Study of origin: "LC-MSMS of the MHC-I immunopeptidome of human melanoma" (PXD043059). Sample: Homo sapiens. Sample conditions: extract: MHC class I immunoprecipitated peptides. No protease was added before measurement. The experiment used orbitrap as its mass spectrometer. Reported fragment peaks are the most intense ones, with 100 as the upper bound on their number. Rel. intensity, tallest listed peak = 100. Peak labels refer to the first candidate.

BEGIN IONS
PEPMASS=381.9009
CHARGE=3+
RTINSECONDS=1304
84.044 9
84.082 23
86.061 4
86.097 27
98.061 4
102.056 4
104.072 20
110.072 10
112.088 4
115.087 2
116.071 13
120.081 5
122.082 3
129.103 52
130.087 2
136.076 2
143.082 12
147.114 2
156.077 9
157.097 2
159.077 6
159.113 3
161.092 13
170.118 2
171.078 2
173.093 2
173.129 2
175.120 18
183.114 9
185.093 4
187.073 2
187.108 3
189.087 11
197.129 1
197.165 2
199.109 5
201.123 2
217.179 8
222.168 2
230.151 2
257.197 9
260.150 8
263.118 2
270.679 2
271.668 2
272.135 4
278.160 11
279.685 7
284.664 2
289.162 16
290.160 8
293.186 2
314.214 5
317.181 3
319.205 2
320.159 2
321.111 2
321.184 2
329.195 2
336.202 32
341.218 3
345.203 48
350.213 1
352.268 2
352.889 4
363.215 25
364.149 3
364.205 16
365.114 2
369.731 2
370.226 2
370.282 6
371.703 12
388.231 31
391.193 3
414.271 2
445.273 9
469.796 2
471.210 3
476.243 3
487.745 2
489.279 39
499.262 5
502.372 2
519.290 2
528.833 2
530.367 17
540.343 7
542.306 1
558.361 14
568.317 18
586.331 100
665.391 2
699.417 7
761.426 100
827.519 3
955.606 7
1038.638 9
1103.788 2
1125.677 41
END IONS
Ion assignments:
- y1+, 175.120
- y2+, 289.162
- y3+, 388.231
- y4+, 489.279
- y5+, 586.331
- y6+, 699.417
- y6++, 350.213
- y7+, 827.519
- y8+, 955.606
- y9++, 528.833
- y9+++, 352.889
- b2+, 189.087
- b3+, 317.181
- b4+, 445.273
- b5+, 558.361
- b5++, 279.685
- y2-NH3+, 272.135
- y5-H2O+, 568.317
- y5-H2O++, 284.664
- y8-NH3++, 469.796
- y9-H2O+, 1038.638
- b2-H2O+, 171.078
- b5-H2O++, 270.679
- b6-H2O++, 319.205
- b7-H2O++, 369.731
- b7-NH3++, 370.226
- a2+, 161.092
- a5+, 530.367
- int KKI, 370.282
- imm(K-NH3), 84.082
- imm(L/I), 86.097
- imm(R-NH3), 112.088
First choice: STKKIPTVNR
Match probability: 99%
Modifications: none | Molecular formula: C49H90N16O15 | Monoisotopic mass: 1142.6772 Da | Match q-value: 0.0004 | Protein match: SURP and G-patch domain-containing protein 2 (SUGP2, Q8IX01) | Location: 251-260 | Species: Homo sapiens | Residues the ladder does not order: none